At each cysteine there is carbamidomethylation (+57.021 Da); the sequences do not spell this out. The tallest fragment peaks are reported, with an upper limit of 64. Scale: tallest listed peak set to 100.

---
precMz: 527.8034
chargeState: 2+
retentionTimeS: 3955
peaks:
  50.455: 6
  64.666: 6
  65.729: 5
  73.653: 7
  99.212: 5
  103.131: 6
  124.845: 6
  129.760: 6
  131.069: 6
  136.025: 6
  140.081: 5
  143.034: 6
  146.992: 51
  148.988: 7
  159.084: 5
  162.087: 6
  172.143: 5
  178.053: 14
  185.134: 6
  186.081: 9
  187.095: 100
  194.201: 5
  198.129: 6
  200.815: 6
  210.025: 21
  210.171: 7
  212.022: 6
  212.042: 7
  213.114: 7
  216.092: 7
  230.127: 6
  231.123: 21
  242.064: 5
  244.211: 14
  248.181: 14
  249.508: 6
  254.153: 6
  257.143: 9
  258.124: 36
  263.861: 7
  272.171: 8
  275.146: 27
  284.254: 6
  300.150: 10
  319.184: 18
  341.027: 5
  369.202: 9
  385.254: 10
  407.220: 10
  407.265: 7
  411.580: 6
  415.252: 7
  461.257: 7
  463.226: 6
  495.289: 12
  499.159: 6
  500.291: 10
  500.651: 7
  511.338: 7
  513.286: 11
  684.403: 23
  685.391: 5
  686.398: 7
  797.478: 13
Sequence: AWIALDLPR (probable)
Modifications: none
Formula: C50H79N13O12
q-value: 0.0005
Measured neutral mass: 1053.592 Da
Order not shown by the fragments: A1-W2, A4-L5, P8-R9
Peak annotations: y2 272.171, y3 385.254, y4 500.291, y6 684.403, y7 797.478, b2 258.124, a2 230.127

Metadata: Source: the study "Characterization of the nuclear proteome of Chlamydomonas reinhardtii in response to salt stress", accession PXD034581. The sample material stems from Chlamydomonas reinhardtii. The study examines how the green alga Chlamydomonas reinhardtii adapts to moderate salt stress, which raises neutral lipid content without slowing growth. Exponential-phase cultures were given 0.1 M NaCl or plain TAP medium for 24 hours, and the nuclear proteome was compared in three biological replicates per condition. Sample conditions: strain: CC-503 cw92 mt+; material: cells; extract: nuclear proteins; medium: TAP medium; time: 24 h. The digest was prepared with trypsin. MS used: maXis.